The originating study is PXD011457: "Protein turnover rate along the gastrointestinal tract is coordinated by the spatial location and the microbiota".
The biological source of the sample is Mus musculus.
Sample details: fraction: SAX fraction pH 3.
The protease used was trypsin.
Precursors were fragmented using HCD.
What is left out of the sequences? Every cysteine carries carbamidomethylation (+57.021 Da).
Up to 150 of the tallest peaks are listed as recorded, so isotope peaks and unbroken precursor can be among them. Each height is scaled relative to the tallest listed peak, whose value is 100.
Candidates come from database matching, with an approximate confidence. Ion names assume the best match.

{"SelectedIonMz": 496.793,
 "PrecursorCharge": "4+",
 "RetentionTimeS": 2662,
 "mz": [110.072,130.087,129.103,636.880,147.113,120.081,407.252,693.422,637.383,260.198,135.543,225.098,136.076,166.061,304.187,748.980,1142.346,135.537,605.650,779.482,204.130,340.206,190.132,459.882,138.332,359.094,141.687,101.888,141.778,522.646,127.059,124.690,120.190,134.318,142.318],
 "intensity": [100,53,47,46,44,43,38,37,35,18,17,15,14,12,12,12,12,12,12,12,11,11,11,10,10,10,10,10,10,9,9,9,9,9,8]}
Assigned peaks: imm(H) 110.072, y1-H2O 129.103, y1-NH3 130.087, y1 147.113, b3++ 204.130, int(HS) 225.098, y2 260.198, b5++ 304.187, b3 407.252, b11++ 636.880, b11++ iso1 637.383, b12++ 693.422
Top hit: RLHLSPVRLAELHSDLK - probable
Elemental formula: C88H150N28O24
Intensity explained: 62%
Bond coverage: 6 of 16
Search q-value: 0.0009
From protein: Alpha-2-macroglobulin receptor-associated protein (Lrpap1, P55302)
Organism: Mus musculus
Neutral mass: 1983.143 Da